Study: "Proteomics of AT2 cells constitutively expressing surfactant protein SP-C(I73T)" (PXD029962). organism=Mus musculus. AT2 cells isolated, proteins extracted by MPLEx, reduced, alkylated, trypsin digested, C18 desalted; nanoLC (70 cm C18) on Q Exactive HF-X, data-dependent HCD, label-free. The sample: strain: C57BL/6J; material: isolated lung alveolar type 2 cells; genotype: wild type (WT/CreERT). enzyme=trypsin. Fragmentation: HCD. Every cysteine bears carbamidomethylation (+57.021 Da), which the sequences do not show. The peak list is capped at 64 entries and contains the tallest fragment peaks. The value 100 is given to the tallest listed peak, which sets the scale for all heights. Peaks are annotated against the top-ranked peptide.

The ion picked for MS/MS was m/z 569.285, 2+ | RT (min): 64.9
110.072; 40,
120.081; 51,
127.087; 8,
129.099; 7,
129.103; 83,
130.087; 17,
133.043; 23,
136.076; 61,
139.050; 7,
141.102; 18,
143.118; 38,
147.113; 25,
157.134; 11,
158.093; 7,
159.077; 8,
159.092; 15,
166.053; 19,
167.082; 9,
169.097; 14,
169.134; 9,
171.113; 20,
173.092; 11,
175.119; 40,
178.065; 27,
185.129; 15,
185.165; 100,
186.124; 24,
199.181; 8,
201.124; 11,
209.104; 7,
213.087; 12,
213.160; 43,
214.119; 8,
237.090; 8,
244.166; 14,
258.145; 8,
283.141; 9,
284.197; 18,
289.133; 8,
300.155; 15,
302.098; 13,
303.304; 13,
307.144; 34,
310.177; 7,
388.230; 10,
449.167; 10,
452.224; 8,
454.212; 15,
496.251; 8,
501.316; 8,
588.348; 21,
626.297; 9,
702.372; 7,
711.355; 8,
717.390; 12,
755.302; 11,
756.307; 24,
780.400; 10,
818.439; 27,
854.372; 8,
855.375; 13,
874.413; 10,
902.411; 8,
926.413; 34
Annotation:
| m/z | ion |
|---|---|
| 147.113 | y1+ |
| 307.144 | y2+ |
| 454.212 | y3+ |
| 755.302 | y6+ |
| 854.372 | y7+ |
| 213.160 | b2+ |
| 284.197 | b3+ |
| 129.103 | y1-H2O+ |
| 130.087 | y1-NH3+ |
| 289.133 | y2-H2O+ |
| 185.165 | a2+ |
| 302.098 | int. ADD |
| 449.167 | int. ADDF |
| 120.081 | imm F |
| 133.043 | imm C(cam) |
Proposed peptides:
* VIAVADDFCK	0.99
Modified residues: only the fixed ones | Theoretical neutral mass: 1136.5536 Da | Share of listed intensity explained: 38% | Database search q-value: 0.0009 | From protein: Echinoderm microtubule-associated protein-like 4 (Eml4, Q3UMY5) | Precursor neutral mass: 1136.555 Da